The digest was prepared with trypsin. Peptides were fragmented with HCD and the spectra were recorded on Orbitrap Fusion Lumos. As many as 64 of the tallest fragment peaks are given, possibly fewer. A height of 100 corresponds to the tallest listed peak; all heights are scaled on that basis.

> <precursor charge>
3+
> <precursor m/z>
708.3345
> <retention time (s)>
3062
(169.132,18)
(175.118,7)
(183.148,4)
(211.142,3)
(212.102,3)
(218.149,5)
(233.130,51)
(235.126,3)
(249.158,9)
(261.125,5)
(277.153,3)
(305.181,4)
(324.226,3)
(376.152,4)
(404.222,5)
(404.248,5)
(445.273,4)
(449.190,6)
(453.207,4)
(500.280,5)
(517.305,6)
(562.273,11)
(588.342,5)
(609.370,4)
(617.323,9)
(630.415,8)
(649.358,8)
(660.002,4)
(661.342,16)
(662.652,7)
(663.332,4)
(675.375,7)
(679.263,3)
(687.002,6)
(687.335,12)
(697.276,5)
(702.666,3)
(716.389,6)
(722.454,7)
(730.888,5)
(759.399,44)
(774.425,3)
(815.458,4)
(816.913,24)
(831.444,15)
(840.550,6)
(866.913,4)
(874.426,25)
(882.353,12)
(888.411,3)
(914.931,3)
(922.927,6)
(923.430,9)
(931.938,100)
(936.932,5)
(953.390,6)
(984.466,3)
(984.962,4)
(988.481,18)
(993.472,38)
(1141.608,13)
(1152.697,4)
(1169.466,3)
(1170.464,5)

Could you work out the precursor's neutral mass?
That works out to 2121.982 Da: (m/z − 1.00728) × 3.

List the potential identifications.
M[+15.9949]IDDDGYRPNVGIVIC[+57.0215]NR
Conf.: 0.99

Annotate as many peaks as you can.
- y1, 175.118
- int PN, 212.102
- a2, 233.130
- b2, 261.125
- b3, 376.152
- y3, 449.190
- y4, 562.273
- y11(2+), 649.358
- y5, 661.342
- parent-CH4SO(3+), 687.002
- parent-CH4SO(3+) 13C, 687.335
- y12(2+), 730.888
- y13(2+), 759.399
- y6, 774.425
- y14(2+), 816.913
- y7, 831.444
- y15(2+), 874.426
- y16-H2O(2+), 922.927
- y16-NH3(2+), 923.430
- y16(2+), 931.938
- y17(2+), 988.481
- y10, 1141.608

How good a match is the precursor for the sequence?
A theoretical m/z of 708.3385 puts the error at -5.6 ppm.

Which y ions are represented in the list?
y1, y3, y4, y5, y6, y7, y10, y11, y12, y13, y14, y15, y16 and y17.